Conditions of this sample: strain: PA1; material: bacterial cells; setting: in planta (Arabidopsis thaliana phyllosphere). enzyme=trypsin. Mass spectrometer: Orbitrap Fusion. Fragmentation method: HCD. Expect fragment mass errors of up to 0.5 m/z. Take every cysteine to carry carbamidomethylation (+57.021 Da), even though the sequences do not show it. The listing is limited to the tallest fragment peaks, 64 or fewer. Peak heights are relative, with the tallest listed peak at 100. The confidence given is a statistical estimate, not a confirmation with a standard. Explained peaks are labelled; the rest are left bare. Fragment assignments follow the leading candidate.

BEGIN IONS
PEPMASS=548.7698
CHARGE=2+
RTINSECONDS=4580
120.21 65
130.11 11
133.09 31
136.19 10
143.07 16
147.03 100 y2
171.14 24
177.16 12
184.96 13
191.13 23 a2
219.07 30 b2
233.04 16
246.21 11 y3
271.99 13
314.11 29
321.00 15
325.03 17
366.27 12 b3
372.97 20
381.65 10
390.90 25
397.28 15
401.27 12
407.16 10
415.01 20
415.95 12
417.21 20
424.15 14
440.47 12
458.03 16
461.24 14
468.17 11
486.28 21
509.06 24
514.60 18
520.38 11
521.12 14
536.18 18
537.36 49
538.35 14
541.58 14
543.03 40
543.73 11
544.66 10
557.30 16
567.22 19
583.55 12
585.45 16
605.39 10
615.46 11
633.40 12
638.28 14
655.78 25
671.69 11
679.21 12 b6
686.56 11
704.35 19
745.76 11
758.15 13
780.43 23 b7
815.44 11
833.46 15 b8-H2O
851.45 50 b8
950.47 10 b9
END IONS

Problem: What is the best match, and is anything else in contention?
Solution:
  FAFPTDTAVAG | very strong